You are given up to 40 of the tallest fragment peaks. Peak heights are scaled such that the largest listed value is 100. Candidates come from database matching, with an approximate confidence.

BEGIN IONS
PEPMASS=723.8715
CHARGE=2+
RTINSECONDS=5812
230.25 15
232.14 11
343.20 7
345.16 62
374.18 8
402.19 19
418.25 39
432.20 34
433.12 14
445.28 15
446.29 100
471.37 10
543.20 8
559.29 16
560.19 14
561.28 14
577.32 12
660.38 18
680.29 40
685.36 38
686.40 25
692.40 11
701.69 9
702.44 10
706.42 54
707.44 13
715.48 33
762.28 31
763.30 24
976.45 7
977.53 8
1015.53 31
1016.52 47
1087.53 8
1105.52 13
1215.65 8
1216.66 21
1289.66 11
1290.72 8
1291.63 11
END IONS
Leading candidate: [TMT6plex]-IQVDNTDAEGR (99%)
Formula: C56[13C]4H100N17[15N]O23
Calculated mass: 1445.7313 Da
Error: -2.0 ppm
Intensity explained: 22%
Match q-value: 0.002
Protein match: Cytosol aminopeptidase (Lap3, Q68FS4)
Peptide ends: one end was not made by the enzyme
Fragment ions:
- y2, 232.14
- y4, 432.20
- y7, 762.28
- y9, 976.45
- b2, 471.37
- b4, 685.36
- b7, 1015.53
- b9, 1215.65
- y10-NH3, 1087.53
- y4 M+1, 433.12

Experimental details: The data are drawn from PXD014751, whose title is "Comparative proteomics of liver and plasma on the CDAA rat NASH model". Species of origin: Rattus norvegicus. Digestion of the proteins employed trypsin. Note that the data were acquired on Orbitrap Fusion Lumos with CID fragmentation. The fragment scans are low resolution (about ±0.5 m/z).